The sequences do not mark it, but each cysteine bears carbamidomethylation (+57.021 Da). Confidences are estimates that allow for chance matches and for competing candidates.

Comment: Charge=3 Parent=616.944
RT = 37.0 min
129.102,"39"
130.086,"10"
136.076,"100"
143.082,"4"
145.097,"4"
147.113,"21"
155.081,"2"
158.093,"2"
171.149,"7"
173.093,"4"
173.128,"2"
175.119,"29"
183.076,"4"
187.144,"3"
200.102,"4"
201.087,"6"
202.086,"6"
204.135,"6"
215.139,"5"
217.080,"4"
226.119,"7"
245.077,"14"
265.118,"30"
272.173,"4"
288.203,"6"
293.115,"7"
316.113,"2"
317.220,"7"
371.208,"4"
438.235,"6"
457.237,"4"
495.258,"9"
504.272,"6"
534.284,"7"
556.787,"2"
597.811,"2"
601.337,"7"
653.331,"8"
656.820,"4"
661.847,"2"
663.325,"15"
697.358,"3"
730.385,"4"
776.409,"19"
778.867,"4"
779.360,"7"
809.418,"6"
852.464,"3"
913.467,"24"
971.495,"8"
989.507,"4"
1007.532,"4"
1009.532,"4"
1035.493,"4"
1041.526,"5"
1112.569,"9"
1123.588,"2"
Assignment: YEDEAEAQHLECAKR
Probability correct: 0.99
Monoisotopic mass: 1847.8108 Da
Explained intensity: 57%
Fragment matches: {"Y immonium": 136.076, "y1-17": 158.093, "internal EA-28": 173.093, "y1": 175.119, "internal EA-18": 183.076, "internal AQ": 200.102, "internal EA": 201.087, "internal ED-28": 217.080, "internal ED": 245.077, "a2": 265.118, "b2": 293.115, "internal DEA": 316.113, "y7(2+)": 457.237, "y4": 534.284, "y9(2+)": 556.787, "y11(2+)": 656.820, "y5": 663.325, "y6": 776.409, "y13(2+)": 778.867, "y7": 913.467, "y8": 1041.526, "y9": 1112.569}

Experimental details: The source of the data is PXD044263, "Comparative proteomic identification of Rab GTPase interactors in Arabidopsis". Organism(s): Arabidopsis thaliana. Experimental condition: strain: Col-0; material: roots; treatment: naphthyl acetic acid; dose: 5 µM; time: 3 days after treatment (17 days growth); medium: 0.3x Murashige and Skoog, 1% sucrose, liquid; extract: anti-GFP co-immunoprecipitation of crosslinked microsomes. The proteins underwent trypsin digestion. The mass spectrometer used for acquisition was Q Exactive.